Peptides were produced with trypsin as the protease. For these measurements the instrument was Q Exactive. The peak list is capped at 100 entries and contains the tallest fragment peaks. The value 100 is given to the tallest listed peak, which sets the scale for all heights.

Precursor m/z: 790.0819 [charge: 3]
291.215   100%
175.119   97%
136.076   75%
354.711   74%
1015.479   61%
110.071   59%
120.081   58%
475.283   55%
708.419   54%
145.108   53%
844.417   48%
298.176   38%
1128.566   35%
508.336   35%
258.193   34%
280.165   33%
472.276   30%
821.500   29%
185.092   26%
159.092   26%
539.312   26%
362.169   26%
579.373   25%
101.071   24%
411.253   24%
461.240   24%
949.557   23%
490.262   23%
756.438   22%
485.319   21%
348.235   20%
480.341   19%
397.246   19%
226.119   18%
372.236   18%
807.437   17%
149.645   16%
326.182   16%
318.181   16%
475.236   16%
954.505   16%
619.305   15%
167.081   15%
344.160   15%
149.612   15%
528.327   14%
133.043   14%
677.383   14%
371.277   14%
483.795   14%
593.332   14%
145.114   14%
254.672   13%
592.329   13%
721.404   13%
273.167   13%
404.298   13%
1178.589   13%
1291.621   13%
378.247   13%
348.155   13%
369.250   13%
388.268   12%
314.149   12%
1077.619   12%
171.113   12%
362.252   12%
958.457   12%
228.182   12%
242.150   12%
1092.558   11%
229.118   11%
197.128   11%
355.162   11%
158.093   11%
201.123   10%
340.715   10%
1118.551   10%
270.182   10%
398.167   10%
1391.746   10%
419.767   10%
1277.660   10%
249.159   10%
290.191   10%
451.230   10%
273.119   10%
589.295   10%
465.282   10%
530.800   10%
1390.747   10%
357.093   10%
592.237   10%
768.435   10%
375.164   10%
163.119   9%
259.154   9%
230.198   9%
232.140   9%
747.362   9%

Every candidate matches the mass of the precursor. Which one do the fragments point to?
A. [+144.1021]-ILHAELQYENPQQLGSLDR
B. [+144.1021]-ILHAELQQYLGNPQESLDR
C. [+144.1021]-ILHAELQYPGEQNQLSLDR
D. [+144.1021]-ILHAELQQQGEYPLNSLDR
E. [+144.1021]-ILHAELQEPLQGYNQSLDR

Candidate B: [+144.1021]-ILHAELQQYLGNPQESLDR.

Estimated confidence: 0.99
Fragment assignments:
| m/z | ion |
|---|---|
| 175.119 | y_1+ |
| 490.262 | y_4+ |
| 619.305 | y_5+ |
| 747.362 | y_6+ |
| 844.417 | y_7+ |
| 958.457 | y_8+ |
| 1015.479 | y_9+ |
| 1128.566 | y_10+ |
| 1291.621 | y_11+ |
| 258.193 | b_1+ |
| 371.277 | b_2+ |
| 508.336 | b_3+ |
| 254.672 | b_3++ |
| 579.373 | b_4+ |
| 290.191 | b_4++ |
| 708.419 | b_5+ |
| 354.711 | b_5++ |
| 821.500 | b_6+ |
| 411.253 | b_6++ |
| 949.557 | b_7+ |
| 475.283 | b_7++ |
| 1077.619 | b_8+ |
| 539.312 | b_8++ |
| 677.383 | b_10++ |
| 158.093 | y_1-NH3+ |
| 273.119 | y_2-NH3+ |
| 530.800 | b_8-NH3++ |
| 230.198 | a_1+ |
| 480.341 | a_3+ |
| 171.113 | LG internal |
| 201.123 | SL internal |
| 226.119 | PQ internal |
| 229.118 | LD internal |
| 242.150 | LQ internal |
| 355.162 | PQE internal |
| 451.230 | LHAE internal |
| 101.071 | immonium Q |
| 110.071 | immonium H |
| 136.076 | immonium Y |
| 145.108 | intact tag |